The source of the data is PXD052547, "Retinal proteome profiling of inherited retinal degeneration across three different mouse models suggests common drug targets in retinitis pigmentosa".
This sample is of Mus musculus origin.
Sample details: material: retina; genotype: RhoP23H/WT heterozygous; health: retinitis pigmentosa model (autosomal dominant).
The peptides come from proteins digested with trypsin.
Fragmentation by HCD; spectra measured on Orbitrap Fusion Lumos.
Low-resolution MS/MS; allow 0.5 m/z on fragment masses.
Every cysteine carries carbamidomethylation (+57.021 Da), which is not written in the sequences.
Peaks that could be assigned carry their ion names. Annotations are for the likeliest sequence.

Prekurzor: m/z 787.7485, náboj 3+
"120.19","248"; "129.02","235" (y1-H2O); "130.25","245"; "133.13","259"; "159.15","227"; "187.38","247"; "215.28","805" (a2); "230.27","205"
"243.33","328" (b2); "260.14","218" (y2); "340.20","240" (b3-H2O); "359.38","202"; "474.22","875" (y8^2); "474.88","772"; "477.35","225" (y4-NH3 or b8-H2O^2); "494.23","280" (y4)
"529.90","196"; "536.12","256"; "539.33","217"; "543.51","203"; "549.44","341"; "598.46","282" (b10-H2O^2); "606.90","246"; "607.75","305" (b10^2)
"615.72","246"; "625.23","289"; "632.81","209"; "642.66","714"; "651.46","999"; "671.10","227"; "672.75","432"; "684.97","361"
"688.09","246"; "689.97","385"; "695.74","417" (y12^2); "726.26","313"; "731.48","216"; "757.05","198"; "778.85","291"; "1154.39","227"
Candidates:
1) ELDLEENKLESLPNEIAYLK at M+1, tentative